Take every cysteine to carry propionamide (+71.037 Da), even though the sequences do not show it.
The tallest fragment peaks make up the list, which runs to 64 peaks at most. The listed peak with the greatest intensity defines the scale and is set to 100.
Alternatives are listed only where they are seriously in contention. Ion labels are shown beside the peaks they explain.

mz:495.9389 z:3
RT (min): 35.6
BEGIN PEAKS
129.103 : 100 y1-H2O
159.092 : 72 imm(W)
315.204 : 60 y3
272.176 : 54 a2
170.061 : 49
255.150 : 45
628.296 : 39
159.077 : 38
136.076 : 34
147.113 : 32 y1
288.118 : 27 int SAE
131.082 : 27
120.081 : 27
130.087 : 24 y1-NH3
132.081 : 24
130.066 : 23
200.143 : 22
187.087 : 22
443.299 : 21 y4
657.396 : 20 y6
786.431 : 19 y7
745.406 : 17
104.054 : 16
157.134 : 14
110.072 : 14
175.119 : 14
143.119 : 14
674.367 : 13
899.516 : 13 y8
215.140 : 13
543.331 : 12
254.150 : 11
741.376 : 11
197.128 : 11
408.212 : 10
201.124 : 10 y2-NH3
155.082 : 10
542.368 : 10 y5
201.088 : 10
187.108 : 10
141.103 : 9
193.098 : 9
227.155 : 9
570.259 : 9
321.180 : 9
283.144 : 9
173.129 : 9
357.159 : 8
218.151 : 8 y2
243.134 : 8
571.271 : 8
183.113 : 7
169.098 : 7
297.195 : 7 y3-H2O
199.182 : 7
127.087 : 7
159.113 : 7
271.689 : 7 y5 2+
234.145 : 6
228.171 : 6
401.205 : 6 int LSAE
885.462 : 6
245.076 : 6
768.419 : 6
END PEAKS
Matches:
#1 WLSAEIEDVKPAK (very high, 99%)
Modifications: none; Calculated monoisotopic mass: 1484.7875 Da; Share of listed intensity explained: 41%; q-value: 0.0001; Protein match: NADH dehydrogenase [ubiquinone] 1 alpha subcomplex subunit 9, mitochondrial (NDUFA9, Q16795); Protein positions: 361-373

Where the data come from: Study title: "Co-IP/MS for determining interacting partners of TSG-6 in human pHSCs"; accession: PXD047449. Organism: Homo sapiens. Sample conditions: material: primary hepatic stellate cells; treatment: vehicle (PBS); time: 1 h; extract: anti-His tag co-immunoprecipitation. The protein sample was treated with trypsin for digestion. Data were collected with HCD fragmentation on Orbitrap Fusion.